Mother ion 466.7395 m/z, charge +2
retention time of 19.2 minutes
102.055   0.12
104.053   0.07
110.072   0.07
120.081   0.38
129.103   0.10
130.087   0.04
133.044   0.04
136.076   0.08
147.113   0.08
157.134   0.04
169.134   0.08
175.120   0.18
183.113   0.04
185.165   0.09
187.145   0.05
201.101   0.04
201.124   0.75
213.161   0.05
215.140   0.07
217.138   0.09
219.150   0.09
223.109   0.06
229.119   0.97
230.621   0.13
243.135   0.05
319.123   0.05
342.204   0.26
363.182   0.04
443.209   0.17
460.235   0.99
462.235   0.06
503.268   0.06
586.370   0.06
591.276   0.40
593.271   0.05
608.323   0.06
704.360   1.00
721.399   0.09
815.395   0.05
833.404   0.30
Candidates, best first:
* VELMPGMR - very high, 99%
Modifications: none
Elemental formula: C39H69N11O11S2
Share of listed intensity explained: 75%
Cleavages seen: 6 of 7
Source protein: Protein flightless-1 homolog (Flii, Q9JJ28)
Neutral mass: 931.464 Da
Order not fixed by the main ion series: G6-M7
Peaks accounted for:
102.055   0.12 (imm E)
104.053   0.07 (imm M)
110.072   0.07 (unknown)
120.081   0.38 (unknown)
129.103   0.10 (unknown)
130.087   0.04 (unknown)
133.044   0.04 (unknown)
136.076   0.08 (unknown)
147.113   0.08 (unknown)
157.134   0.04 (unknown)
169.134   0.08 (unknown)
175.120   0.18 (y1)
183.113   0.04 (unknown)
185.165   0.09 (unknown)
187.145   0.05 (unknown)
201.101   0.04 (unknown)
201.124   0.75 (a2)
213.161   0.05 (unknown)
215.140   0.07 (int(EL-CO))
217.138   0.09 (unknown)
219.150   0.09 (unknown)
223.109   0.06 (unknown)
229.119   0.97 (b2)
230.621   0.13 (y4 2+)
243.135   0.05 (int(EL))
319.123   0.05 (unknown)
342.204   0.26 (b3)
363.182   0.04 (y3)
443.209   0.17 (y4-NH3)
460.235   0.99 (y4)
462.235   0.06 (unknown)
503.268   0.06 (unknown)
586.370   0.06 (unknown)
591.276   0.40 (y5)
593.271   0.05 (unknown)
608.323   0.06 (unknown)
704.360   1.00 (y6)
721.399   0.09 (unknown)
815.395   0.05 (y7-H2O)
833.404   0.30 (y7)

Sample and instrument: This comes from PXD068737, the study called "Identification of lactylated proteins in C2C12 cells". Organism of origin: Mus musculus. The sample: strain: C2C12; material: cells; treatment: lactate; dose: 50 mM; extract: anti-lactyl-lysine immunoprecipitation. Cleaved with trypsin. MS2 spectra: HCD, acquired on Orbitrap Exploris 480.